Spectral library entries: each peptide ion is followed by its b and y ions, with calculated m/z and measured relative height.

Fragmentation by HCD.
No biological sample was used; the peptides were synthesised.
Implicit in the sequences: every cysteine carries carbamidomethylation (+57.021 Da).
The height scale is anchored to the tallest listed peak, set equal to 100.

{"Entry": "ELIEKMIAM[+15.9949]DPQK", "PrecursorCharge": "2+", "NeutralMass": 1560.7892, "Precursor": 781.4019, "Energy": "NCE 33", "peak_mz": [147.11,243.13,275.17,356.22,372.22,485.26,487.25,539.28,603.80,613.36,634.29,660.34,705.32,716.88,744.40,818.41,857.48,928.52,949.45,1077.54,1190.58,1206.59,1319.67], "rel": [12,71,8,14,100,9,11,8,5,4,9,6,30,2,19,30,9,4,39,19,9,15,4], "annotation": ["y1","b2","y2","b3","y3","b4","y4","y9(2+)","y10(2+)","b5","y5","y11(2+)","y6","y12(2+)","b6","y7","b7","b8","y8","y9","b10","y10","y11"]}

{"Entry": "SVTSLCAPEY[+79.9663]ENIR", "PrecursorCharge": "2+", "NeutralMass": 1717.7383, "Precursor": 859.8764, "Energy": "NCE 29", "peak_mz": [175.12,187.11,288.16,375.19,402.25,488.27,500.71,531.29,536.23,616.24,648.30,672.79,719.34,766.83,774.32,903.36,1000.41,1071.45,1231.48,1344.57,1431.60,1532.65], "rel": [5,11,5,4,1,2,8,1,1,5,1,2,2,1,5,2,100,47,35,6,5,1], "annotation": ["y1","b2","b3","b4","y3","b5","y7(2+)","y4","y8(2+)","y9(2+)","b6","y10(2+)","b7","y12(2+)","y5","y6","y7","y8","y9","y10","y11","y12"]}

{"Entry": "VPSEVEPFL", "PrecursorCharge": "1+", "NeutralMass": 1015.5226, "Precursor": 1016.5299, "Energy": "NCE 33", "peak_mz": [197.13,279.17,284.16,376.22,413.20,505.27,512.27,641.31,738.37,885.44,917.46], "rel": [12,31,10,40,100,5,33,41,4,2,2], "annotation": ["b2","y2","b3","y3","b4","y4","b5","b6","b7","b8","y8"]}

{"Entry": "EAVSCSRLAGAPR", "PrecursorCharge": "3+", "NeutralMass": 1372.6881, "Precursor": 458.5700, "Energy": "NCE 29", "peak_mz": [175.12,201.09,272.17,343.21,370.73,400.23,414.25,471.27,494.26,537.78,584.35,587.31,622.83], "rel": [21,4,7,2,2,9,17,8,29,100,5,32,9], "annotation": ["y1","b2","y2","y3","y7(2+)","y4","y8(2+)","y5","y9(2+)","y10(2+)","y6","y11(2+)","y12(2+)"]}

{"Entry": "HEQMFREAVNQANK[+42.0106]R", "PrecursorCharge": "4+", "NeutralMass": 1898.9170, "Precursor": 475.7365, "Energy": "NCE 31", "peak_mz": [175.12,267.11,345.22,395.17,415.19,459.27,479.71,515.23,526.21,530.30,564.77,621.79,658.36,685.82,1029.46,1128.53], "rel": [10,14,12,4,2,71,19,100,2,36,46,43,5,11,4,2], "annotation": ["y1","b2","y2","b3","b6(2+)","y3","b7(2+)","b8(2+)","b4","y4","b9(2+)","b10(2+)","y5","b11(2+)","b8","b9"]}

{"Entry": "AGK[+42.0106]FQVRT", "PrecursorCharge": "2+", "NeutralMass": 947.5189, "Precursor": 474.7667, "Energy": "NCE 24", "peak_mz": [120.07,129.07,276.17,299.17,375.24,410.74,415.24,439.25,446.24,503.29,574.30,650.36,673.37,820.47,829.47,877.49], "rel": [1,4,27,67,19,38,23,16,9,37,6,100,7,7,1,5], "annotation": ["y1","b2","y2","b3","y3","y6(2+)","b7(2+)","y7(2+)","b4","y4","b5","y5","b6","y6","b7","y7"]}

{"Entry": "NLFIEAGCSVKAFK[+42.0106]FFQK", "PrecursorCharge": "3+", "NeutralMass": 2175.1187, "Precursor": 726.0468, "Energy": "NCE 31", "peak_mz": [147.11,228.13,275.17,375.20,422.24,569.31,739.41,744.89,745.39,780.41,844.93,886.48,901.47,957.52,975.00,1085.61], "rel": [20,100,19,71,19,18,13,15,47,33,53,17,92,36,44,38], "annotation": ["y1","b2","y2","b3","y3","y4","y5","y12(2+)","b7","y13(2+)","y14(2+)","y6","y15(2+)","y7","y16(2+)","y8"]}

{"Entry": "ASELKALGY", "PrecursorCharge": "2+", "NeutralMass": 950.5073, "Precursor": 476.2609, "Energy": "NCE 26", "peak_mz": [159.08,182.08,239.10,288.12,352.19,397.23,401.20,423.22,440.74,529.30,551.32,600.34,664.40,713.42,770.44,793.45,880.48], "rel": [55,60,77,19,5,6,10,6,26,6,53,14,90,44,35,100,33], "annotation": ["b2","y1","y2","b3","y3","y7(2+)","b4","y4","y8(2+)","b5","y5","b6","y6","b7","b8","y7","y8"]}

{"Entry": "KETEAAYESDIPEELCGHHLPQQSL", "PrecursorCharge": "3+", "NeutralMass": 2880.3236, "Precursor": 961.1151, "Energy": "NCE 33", "peak_mz": [110.07,132.10,219.13,258.14,347.19,359.19,397.19,461.71,475.25,488.24,505.23,559.27,562.74,572.30,630.31,685.39,709.85,732.33,774.37,793.37,822.45,822.89,879.44,922.42,933.41,959.51,1009.45,1016.53,1030.45,1098.98,1124.47,1155.52,1176.56,1237.56,1268.08,1289.64], "rel": [20,20,26,18,30,12,2,6,6,20,4,24,6,100,56,14,2,2,2,41,12,31,8,21,4,5,9,10,7,17,72,14,11,34,6,5], "annotation": ["immonium H","y1","y2","b2","y3","b3","b7(2+)","b8(2+)","y4","b4","b9(2+)","b5","b10(2+)","y5","b6","y6","y12(2+)","b13(2+)","y13(2+)","b7","y7","y14(2+)","y15(2+)","b8","b16(2+)","y8","b9","y9","b18(2+)","b19(2+)","b10","b20(2+)","y10","b11","b22(2+)","y11"]}

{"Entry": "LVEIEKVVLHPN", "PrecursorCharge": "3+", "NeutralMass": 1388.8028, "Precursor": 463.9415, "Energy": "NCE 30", "peak_mz": [133.06,213.16,230.11,342.20,367.17,403.75,468.27,480.26,524.81,579.32,584.33,589.33,638.87,678.39,806.49,811.49,910.56,935.53,1048.61], "rel": [4,22,100,8,12,5,6,8,14,18,2,49,35,16,8,6,3,10,8], "annotation": ["y1","b2","y2","b3","y3","y7(2+)","y8(2+)","y4","y9(2+)","y5","b5","y10(2+)","y11(2+)","y6","y7","b7","b8","y8","y9"]}

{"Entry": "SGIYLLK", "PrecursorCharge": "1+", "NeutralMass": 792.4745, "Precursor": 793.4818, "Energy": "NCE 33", "peak_mz": [147.11,258.14,260.20,373.28,421.21,534.29,536.34,647.38], "rel": [22,97,43,39,100,64,34,11], "annotation": ["y1","b3","y2","y3","b4","b5","y4","b6"]}

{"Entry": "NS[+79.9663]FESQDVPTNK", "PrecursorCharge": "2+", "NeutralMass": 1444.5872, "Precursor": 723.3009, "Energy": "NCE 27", "peak_mz": [147.11,261.16,282.05,362.20,429.12,459.26,558.16,558.32,673.35,801.41,888.28,888.44,1017.48,1164.55], "rel": [2,5,4,3,2,100,3,11,9,7,3,28,20,5], "annotation": ["y1","y2","b2","y3","b3","y4","b4","y5","y6","y7","b7","y8","y9","y10"]}

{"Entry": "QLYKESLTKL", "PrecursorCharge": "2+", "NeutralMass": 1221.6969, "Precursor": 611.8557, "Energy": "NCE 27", "peak_mz": [242.15,260.20,361.24,405.21,491.28,546.31,547.83,561.36,690.40,818.50,862.47,963.51,981.56], "rel": [36,64,27,9,18,45,18,18,27,27,9,36,100], "annotation": ["b2","y2","y3","b3","y8(2+)","b9(2+)","y9(2+)","y5","y6","y7","b7","b8","y8"]}

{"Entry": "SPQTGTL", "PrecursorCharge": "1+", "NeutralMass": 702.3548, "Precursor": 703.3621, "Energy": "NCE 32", "peak_mz": [185.09,233.15,313.15,414.20,471.22,519.28,572.27,616.33], "rel": [68,27,68,100,44,15,45,52], "annotation": ["b2","y2","b3","b4","b5","y5","b6","y6"]}